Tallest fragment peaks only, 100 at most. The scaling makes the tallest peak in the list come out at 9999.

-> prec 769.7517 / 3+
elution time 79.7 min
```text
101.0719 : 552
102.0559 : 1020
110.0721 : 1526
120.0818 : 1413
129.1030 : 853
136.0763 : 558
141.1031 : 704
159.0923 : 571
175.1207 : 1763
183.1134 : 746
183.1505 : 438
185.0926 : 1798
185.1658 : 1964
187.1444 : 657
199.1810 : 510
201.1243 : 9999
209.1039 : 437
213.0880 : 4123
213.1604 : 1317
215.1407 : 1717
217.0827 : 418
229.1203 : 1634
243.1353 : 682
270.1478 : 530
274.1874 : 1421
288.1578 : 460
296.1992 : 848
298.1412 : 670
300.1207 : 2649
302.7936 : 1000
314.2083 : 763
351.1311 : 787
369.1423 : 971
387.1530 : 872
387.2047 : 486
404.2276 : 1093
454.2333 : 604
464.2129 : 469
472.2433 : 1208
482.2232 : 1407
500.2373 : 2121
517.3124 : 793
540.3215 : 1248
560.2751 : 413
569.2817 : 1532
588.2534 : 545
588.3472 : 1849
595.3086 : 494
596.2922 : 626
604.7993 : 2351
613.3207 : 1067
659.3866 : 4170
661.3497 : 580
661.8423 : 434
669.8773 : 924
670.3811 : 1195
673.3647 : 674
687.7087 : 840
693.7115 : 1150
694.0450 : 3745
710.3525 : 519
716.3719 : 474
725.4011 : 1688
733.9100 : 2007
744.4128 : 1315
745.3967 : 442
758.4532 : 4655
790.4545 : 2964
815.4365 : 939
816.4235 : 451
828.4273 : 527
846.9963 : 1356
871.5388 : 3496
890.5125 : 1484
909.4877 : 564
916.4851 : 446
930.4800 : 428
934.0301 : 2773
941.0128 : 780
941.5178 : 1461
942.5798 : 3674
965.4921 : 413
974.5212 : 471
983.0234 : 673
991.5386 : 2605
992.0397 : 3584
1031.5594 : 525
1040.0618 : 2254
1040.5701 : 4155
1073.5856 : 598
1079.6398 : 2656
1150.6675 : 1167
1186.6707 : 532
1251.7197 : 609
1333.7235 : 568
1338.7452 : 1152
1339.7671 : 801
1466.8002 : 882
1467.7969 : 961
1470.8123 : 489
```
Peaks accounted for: 175.1207 y1 +R | 404.2276 y3 +TQ | 517.3124 y4 +I | 588.3472 y5 +A | 659.3866 y6 +A | 758.4532 y7 +V | 871.5388 y8 +I | 942.5798 y9 +A | 1079.6398 y10 +H | 540.3215 y10 2+ | 1150.6675 y11 +A | 1251.7197 y12 +T | 1338.7452 y13 +S | 669.8773 y13 2+ | 1466.8002 y14 +Q | 733.9100 y14 2+ | 790.4545 y15 2+ +I | 846.9963 y16 2+ +L | 890.5125 y17 2+ +S | 934.0301 y18 2+ +S | 991.5386 y19 2+ +D | 1040.0618 y20 2+ +P | 693.7115 y20 3+ | 229.1203 b2 +DL | 387.2047 y3-NH3 | 725.4011 y14-NH3 2+ | 983.0234 y19-NH3 2+ | 1031.5594 y20-NH3 2+ | 710.3525 b14-NH3 2+ | 816.4235 b16-NH3 2+ | 201.1243 a2 | 185.0926 int PD-CO | 185.1658 int IV-CO | 187.1444 int IT-CO | 209.1039 int AH | 213.0880 int PD | 213.1604 int IV | 215.1407 int IT | 270.1478 int SSL-H2O | 288.1578 int SSL | 296.1992 int SLI-H2O | 300.1207 int PDS | 314.2083 int SLI | 387.1530 int PDSS | 500.2373 int PDSSL | 613.3207 int PDSSLI | 101.0719 Q immonium | 110.0721 H immonium | 670.3811 y13 2+ 13C | 992.0397 y19 2+ 13C | 1040.5701 y20 2+ 13C | 1467.7969 y14 13C
Likeliest peptide: DLPDSSLIQSTAHAIVAAITQR [99%]
Formula: C99H167N29O34
Calculated monoisotopic mass: 2306.2230 Da
Precursor error: +4.4 ppm
Explained intensity: 71%
Bond coverage: 19 of 21
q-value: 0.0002
Precursor neutral mass: 2306.233 Da
Residues whose order the peaks leave open: D1-L2, T20-Q21

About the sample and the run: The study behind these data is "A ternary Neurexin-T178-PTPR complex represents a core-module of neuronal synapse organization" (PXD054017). Species in the dataset: Mus musculus and Rattus norvegicus. Digestion: trypsin. Fragmentation type: HCD.